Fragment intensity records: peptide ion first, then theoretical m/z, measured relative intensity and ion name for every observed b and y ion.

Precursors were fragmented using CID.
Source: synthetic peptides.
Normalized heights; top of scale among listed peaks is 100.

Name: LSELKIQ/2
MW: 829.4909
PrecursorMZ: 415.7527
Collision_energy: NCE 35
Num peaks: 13
147.076 3 y1
201.123 56 b2
260.160 3 y2
315.695 3 y5 2+
330.166 8 b3
359.211 7 y6 2+
388.255 41 y3
443.250 5 b4
501.340 34 y4
571.345 2 b5
630.382 100 y5
684.429 5 b6
717.414 30 y6

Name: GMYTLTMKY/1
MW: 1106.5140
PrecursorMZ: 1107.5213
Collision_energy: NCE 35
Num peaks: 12
310.176 6 y2
352.133 9 b3
441.217 26 y3
453.180 20 b4
542.264 80 y4
566.264 66 b5
655.348 34 y5
667.312 100 b6
756.396 40 y6
798.352 80 b7
919.459 37 y7
926.447 29 b8

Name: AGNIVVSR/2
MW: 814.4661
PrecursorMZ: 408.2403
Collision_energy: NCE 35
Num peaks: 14
129.066 3 b2
175.119 3 y1
243.109 11 b3
262.151 13 y2
344.211 10 y6 2+
356.193 48 b4
361.219 40 y3
372.722 2 y7 2+
455.261 18 b5
460.288 100 y4
554.330 7 b6
573.372 16 y5
641.362 2 b7
687.415 3 y6

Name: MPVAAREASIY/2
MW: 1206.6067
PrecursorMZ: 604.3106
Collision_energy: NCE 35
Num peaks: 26
182.081 16 y1
229.101 5 b2
295.165 29 y2
328.169 40 b3
369.693 2 y6 2+
378.197 1 b7 2+
382.197 14 y3
399.206 16 b4
405.211 2 y7 2+
413.716 10 b8 2+
453.234 4 y4
457.232 42 b9 2+
470.243 5 b5
513.774 100 b10 2+
538.790 84 y10 2+
582.277 14 y5
626.344 11 b6
738.378 18 y6
755.387 9 b7
809.415 38 y7
826.424 62 b8
880.452 62 y8
913.456 90 b9
979.521 32 y9
1026.540 59 b10
1076.573 24 y10

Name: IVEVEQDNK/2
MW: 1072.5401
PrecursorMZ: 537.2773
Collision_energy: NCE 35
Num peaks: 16
213.160 25 b2
261.156 5 y2
342.202 14 b3
376.183 4 y3
431.201 3 y7 2+
441.271 10 b4
480.735 3 y8 2+
504.241 8 y4
570.313 6 b5
633.284 23 y5
698.372 6 b6
732.352 30 y6
813.399 7 b7
861.395 100 y7
927.442 2 b8
960.463 5 y8

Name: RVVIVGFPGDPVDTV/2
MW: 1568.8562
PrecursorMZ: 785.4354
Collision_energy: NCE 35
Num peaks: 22
334.161 2 y3
355.245 4 b3
468.329 13 b4
530.282 31 y5
567.398 34 b5
569.324 2 b11 2+
618.859 3 b12 2+
624.419 6 b6
645.309 2 y6
676.372 9 b13 2+
726.896 45 b14 2+
771.488 100 b7
799.383 82 y8
868.540 2 b8
925.562 3 b9
946.452 5 y9
1003.473 26 y10
1040.589 51 b10
1102.542 12 y11
1215.626 5 y12
1236.710 14 b12
1351.737 6 b13

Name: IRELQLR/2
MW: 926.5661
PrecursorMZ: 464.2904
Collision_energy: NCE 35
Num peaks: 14
175.119 49 y1
265.176 2 y4 2+
270.192 21 b2
288.203 17 y2
320.692 4 b5 2+
377.235 4 b6 2+
399.235 52 b3
407.748 22 y6 2+
416.262 16 y3
512.319 18 b4
529.346 50 y4
640.378 77 b5
658.388 100 y5
753.462 72 b6

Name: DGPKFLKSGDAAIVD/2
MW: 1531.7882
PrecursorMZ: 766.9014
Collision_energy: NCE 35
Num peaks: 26
346.197 1 y3
398.203 2 b4
488.271 3 y5
523.269 6 b10 2+
545.272 6 b5
558.788 4 b11 2+
594.306 19 b12 2+
603.298 1 y6
632.351 6 y12 2+
650.848 72 b13 2+
658.356 32 b6
660.320 1 y7
680.877 2 y13 2+
700.383 58 b14 2+
709.388 100 y14 2+
747.352 3 y8
786.451 12 b7
873.483 4 b8
875.447 8 y9
930.504 4 b9
988.531 5 y10
1045.531 11 b10
1116.568 4 b11
1135.599 6 y11
1187.605 7 b12
1300.690 4 b13

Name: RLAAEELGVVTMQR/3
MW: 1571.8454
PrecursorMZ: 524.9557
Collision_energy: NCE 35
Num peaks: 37
171.118 2 b3 2+
175.119 5 y1
217.613 5 y3 2+
268.136 3 y4 2+
270.192 2 b2
271.158 2 b5 2+
303.178 10 y2
317.671 11 y5 2+
335.680 2 b6 2+
341.230 3 b3
367.205 6 y6 2+
392.222 15 b7 2+
395.716 7 y7 2+
412.267 4 b4
420.732 19 b8 2+
434.218 29 y3
452.258 7 y8 2+
470.267 100 b9 2+
516.779 50 y9 2+
519.801 29 b10 2+
535.266 51 y4
541.309 3 b5
570.325 57 b11 2+
581.300 1 y10 2+
616.819 10 y11 2+
634.334 49 y5
635.845 22 b12 2+
652.337 3 y12 2+
670.352 18 b6
699.874 25 b13 2+
708.879 4 y13 2+
733.403 8 y6
783.436 8 b7
790.424 13 y7
840.457 20 b8
903.508 4 y8
939.526 16 b9

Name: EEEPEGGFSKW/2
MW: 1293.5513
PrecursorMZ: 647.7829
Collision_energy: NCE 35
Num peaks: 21
205.097 25 y1
259.092 5 b2
333.192 16 y2
341.171 5 y6 2+
388.135 12 b3
420.224 36 y3
454.219 100 y8 2+
518.740 12 y9 2+
545.738 5 b10 2+
567.293 26 y4
614.230 5 b5
624.314 17 y5
671.252 2 b6
681.336 41 y6
728.273 3 b7
810.378 4 y7
875.342 10 b8
907.431 79 y8
962.374 7 b9
1036.473 18 y9
1090.469 24 b10

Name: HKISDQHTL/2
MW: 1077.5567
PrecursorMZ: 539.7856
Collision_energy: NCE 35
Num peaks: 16
233.150 9 y2
266.161 31 b2
370.208 6 y3
379.245 14 b3
423.714 51 b7 2+
466.277 6 b4
471.256 23 y8 2+
474.238 69 b8 2+
498.267 40 y4
581.304 100 b5
613.294 3 y5
700.326 20 y6
709.363 14 b6
813.410 63 y7
846.422 11 b7
941.505 9 y8